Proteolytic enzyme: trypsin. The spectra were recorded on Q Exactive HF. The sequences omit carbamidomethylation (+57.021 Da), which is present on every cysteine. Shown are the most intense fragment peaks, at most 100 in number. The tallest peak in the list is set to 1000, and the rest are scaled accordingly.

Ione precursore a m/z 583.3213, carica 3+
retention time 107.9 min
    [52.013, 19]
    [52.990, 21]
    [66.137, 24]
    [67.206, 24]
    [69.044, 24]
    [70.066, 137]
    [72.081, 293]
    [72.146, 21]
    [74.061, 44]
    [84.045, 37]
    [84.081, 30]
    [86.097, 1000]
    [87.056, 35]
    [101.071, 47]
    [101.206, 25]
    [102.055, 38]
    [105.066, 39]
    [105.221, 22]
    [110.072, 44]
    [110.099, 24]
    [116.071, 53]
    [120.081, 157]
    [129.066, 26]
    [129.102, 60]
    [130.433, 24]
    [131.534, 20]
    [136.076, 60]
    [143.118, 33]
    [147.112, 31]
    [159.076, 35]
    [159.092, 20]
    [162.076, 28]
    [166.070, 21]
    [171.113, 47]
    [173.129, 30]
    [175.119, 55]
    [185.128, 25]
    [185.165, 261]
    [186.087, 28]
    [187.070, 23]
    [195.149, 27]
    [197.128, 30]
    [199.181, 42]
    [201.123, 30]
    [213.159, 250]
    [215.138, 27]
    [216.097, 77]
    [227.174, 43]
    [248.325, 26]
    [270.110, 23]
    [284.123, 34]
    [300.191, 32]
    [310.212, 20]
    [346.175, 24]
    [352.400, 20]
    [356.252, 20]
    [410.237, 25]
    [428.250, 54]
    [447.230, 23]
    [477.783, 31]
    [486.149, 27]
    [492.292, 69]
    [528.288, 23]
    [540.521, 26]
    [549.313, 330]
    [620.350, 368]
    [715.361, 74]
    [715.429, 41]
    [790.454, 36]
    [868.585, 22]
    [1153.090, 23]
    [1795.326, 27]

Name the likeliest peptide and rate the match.
LVSQPTFANGLAGGFLR
Reliability: very strong
Close rivals: none

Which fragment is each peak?
70.066: imm P
72.081: imm V
74.061: imm T
84.045: imm Q-NH3
86.097: imm L/I
87.056: imm N
101.071: imm Q
120.081: imm F
129.066: AG internal
143.118: GL-CO internal
171.113: GL internal
175.119: y(1)
185.128: LA internal
185.165: a(2)
186.087: AN internal
195.149: b(2)-H2O
213.159: b(2)
216.097: SQ internal
300.191: b(3)
346.175: PTF internal
410.237: b(4)-H2O
428.250: b(4)
492.292: y(4)
549.313: y(5)
620.350: y(6)
790.454: y(8)

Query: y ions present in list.
y1, y4, y5, y6 and y8.

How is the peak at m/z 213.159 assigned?
The annotation at m/z 213.159 is b(2), which stands for the first 2 residues (LV), charge 1+.

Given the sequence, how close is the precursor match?
The calculated m/z comes out at 583.3212, for an error of +0.2 ppm.